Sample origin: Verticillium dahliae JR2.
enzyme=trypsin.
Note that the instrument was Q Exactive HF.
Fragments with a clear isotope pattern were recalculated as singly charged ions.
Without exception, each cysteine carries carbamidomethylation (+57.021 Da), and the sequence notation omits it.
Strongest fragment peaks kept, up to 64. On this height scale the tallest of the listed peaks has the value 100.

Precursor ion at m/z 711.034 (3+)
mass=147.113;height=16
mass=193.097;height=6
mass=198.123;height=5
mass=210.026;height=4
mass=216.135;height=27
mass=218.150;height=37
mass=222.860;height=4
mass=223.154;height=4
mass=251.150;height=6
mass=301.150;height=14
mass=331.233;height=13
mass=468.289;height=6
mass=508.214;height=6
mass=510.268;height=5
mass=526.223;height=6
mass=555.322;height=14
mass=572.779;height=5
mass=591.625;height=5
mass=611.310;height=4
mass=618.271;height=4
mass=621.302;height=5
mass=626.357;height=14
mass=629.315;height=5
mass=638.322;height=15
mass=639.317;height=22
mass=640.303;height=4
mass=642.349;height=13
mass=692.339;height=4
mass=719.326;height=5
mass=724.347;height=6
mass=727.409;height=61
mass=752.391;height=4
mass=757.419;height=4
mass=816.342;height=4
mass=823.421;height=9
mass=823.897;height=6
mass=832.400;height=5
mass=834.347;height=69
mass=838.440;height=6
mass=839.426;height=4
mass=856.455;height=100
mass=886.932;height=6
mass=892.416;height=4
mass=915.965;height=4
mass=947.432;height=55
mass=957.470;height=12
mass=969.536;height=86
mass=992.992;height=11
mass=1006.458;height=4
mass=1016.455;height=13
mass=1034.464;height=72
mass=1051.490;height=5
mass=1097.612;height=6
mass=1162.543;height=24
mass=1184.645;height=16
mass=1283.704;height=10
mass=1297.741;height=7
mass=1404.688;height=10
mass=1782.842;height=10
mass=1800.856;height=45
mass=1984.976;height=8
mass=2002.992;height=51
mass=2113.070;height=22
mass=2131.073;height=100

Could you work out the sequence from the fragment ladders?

Precursor at m/z 711.034 and 3+, hence neutral mass 2130.080 Da.

y series, read from the C-terminus, starting from water plus a proton (19.018):
y1 147.113: +128.095 = K
y2 218.150: +71.037 = A
y3 331.233: +113.083 = L/I
y4 468.289: +137.056 = H
y5 555.322: +87.033 = S
y6 626.357: +71.035 = A
y7 727.409: +101.052 = T
y8 856.455: +129.046 = E
y9 969.536: +113.081 = L/I
y10 1097.612: +128.076 = K
y11 1184.645: +87.033 = S
y12 1297.741: +113.096 = L/I
y(n) 2002.992: +705.251 = residues left unassigned
MH+ minus the last y ion: 128.10 = K

Here is the b series, read from the N-terminus and starting from a proton (1.007):
b(n) 301.150: +300.143 = residues left unassigned
b(n) 618.271: +317.121 = maybe M + W; order not shown
b(n) 719.326: +101.055 = T
b(n) 834.347: +115.021 = D
b(n) 947.432: +113.085 = L/I
b(n) 1034.464: +87.032 = S
b(n) 1162.543: +128.079 = K
b(n) 1404.688: +242.145 = maybe E + L/I, or K + N; order not shown
b(n) 1800.856: +396.168 = residues left unassigned
b(n) 1984.976: +184.120 = maybe A + L/I; order not shown
How far from the last b ion to MH+ minus water? 128.10 = K

Joining the ladders at b 301.150 and y 2002.992: 172.05 = maybe D + G; order not shown

That gives K<gap 172.05><gap 317.121>TDLSKLETASHLAK; these steps do not settle the rest. L stands for leucine or isoleucine, which have the same mass.

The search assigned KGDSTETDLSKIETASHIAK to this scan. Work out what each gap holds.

- GD: calculated 172.048, observed 172.05
- STE: calculated 317.122, observed 317.121
The peptide's calculated mass is 2130.080 Da.

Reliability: 0.99
Fragment assignments: 2131.073 is p; 856.455 is y8; 969.536 is y9; 1034.464 is b10; 834.347 is b8; 727.409 is y7; 947.432 is b9; 2002.992 is y19; 1800.856 is b17; 218.150 is y2; 216.135 is internal SK; 1162.543 is b11; 1184.645 is y11; 147.113 is y1; 638.322 is b12^2; 555.322 is y5; 301.150 is b3; 626.357 is y6; 331.233 is y3; 1016.455 is b10-18; 957.470 is b18^2; 992.992 is b19^2; 1782.842 is b17-18; 1404.688 is b13; 1984.976 is b19; 1297.741 is y12; 838.440 is y8-18; 1097.612 is y10; 823.897 is b16-17^2; 468.289 is y4; 251.150 is internal HI; 572.779 is b11-18^2; 832.400 is b16^2; 198.123 is internal SK-18; 719.326 is b7; 629.315 is b12-18^2; 618.271 is b6; 915.965 is y17^2; 223.154 is internal HI-28; 816.342 is b8-18; 839.426 is y8-17; 757.419 is y14^2; 892.416 is b17-17^2